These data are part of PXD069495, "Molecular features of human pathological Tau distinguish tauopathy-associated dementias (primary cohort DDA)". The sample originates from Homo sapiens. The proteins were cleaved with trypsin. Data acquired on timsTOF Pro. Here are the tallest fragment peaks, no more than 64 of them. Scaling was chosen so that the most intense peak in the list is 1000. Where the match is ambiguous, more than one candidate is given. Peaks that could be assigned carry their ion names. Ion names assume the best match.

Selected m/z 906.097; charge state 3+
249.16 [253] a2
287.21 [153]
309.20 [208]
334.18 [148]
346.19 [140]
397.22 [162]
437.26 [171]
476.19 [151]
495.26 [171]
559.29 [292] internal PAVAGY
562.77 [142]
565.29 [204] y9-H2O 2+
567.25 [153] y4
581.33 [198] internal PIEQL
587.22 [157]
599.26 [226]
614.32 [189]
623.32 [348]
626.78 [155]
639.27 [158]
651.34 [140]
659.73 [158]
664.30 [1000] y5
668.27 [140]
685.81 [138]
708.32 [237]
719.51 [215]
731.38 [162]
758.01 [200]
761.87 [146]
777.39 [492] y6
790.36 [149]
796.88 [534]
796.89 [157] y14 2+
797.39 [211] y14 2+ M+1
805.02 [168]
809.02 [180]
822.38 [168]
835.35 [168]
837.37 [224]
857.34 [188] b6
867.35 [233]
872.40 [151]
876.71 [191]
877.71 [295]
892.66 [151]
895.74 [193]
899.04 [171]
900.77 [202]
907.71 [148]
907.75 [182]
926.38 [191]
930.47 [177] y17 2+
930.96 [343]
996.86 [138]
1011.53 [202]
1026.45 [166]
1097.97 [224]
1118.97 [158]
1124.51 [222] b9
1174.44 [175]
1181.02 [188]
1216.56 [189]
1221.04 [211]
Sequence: YIYDQC(pam)PAVAGYGPIEQLPDYNR [0.60]